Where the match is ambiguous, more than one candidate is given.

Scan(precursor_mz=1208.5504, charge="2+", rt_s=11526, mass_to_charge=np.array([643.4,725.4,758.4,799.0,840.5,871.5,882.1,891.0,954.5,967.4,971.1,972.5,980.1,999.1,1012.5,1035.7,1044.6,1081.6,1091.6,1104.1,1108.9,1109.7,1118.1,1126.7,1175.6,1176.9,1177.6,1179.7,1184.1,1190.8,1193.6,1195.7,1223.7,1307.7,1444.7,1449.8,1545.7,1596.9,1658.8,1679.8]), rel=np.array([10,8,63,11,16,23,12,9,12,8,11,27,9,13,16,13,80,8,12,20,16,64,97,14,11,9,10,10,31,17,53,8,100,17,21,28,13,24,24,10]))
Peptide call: [TMT6plex]-NEGIDLTHNPEFTTC[Carbamidomethyl]EFY (almost certain, 99%)
Molecular formula: C104[13C]4H155N24[15N]O36S
Theoretical neutral mass: 2415.0892 Da
Matched intensity: 77%
Neutral mass: 2415.086 Da
Termini: one end was not made by the enzyme
Interpreted peaks: 643.4: b4 | 725.4: b11++ | 758.4: b5 | 799.0: b12++ | 871.5: b6 | 954.5: b7-H2O | 967.4: y7 | 972.5: b7 or y16++ | 980.1: b15++ | 1044.6: b16++ | 1081.6: a8 | 1091.6: b8-H2O | 1109.7: b8 | 1118.1: b17++ | 1175.6: y9-H2O | 1193.6: y9 | 1195.7: a9 | 1223.7: b9 | 1307.7: y10 | 1444.7: y11 | 1449.8: b11 | 1545.7: y12 | 1596.9: b12 | 1658.8: y13 | 1679.8: b13-H2O

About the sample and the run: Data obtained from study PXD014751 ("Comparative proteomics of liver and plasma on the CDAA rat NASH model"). The origin of the sample is Rattus norvegicus. Sample details: strain: Han Wistar (RjHan:WI); time: 12 weeks on diet; diet: CDAA and CSAA animals mixed in one TMT plex. The protease used was trypsin. Acquired on Orbitrap Fusion Lumos with CID. Fragments were measured at unit resolution, so match them within 0.5 m/z.